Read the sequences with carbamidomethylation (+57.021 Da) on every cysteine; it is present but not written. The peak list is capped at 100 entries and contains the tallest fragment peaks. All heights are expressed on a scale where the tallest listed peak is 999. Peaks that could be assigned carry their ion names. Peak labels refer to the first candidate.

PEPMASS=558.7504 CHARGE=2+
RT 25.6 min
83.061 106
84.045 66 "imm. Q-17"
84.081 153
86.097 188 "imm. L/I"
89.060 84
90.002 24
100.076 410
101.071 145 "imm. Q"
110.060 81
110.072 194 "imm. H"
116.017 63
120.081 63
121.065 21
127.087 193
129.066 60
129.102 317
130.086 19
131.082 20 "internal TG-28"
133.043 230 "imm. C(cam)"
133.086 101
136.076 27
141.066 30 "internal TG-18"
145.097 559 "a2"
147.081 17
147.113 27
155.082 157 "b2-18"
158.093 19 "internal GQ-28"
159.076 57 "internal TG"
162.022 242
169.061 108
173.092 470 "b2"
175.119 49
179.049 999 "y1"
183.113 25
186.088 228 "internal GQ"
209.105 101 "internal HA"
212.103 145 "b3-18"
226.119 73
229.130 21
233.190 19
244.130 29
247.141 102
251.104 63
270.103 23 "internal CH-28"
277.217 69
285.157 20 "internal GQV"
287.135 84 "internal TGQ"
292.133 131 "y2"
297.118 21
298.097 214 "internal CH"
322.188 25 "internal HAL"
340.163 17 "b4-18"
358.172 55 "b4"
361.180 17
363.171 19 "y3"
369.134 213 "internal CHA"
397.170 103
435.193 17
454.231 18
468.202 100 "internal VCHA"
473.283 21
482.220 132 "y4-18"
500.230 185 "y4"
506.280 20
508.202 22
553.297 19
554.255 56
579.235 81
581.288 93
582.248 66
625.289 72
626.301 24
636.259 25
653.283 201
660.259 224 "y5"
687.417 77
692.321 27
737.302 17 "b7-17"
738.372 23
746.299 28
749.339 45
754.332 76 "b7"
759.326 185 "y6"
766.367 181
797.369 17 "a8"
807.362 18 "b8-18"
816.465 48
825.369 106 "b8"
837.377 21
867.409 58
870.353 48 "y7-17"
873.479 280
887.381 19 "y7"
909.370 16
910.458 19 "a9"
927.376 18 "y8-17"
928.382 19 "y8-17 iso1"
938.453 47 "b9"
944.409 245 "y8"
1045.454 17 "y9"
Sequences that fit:
1. ATGQVCHALC (99%)
Calculated monoisotopic mass: 1115.4852 Da; Precursor error: +0.9 ppm; Intensity explained: 58%; Bond coverage: 9 of 9; Source protein: Epidermal growth factor receptor (EGFR, P00533); Protein's organism: Homo sapiens; Precursor neutral mass: 1115.486 Da; Residues whose order the peaks leave open: none

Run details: Sample organism: Homo sapiens. Conditions of this sample: material: cells; genotype: EGFR T1041A; extract: EGFR immunoprecipitate; method: AP-MS, Q Exactive. Frag. method: HCD.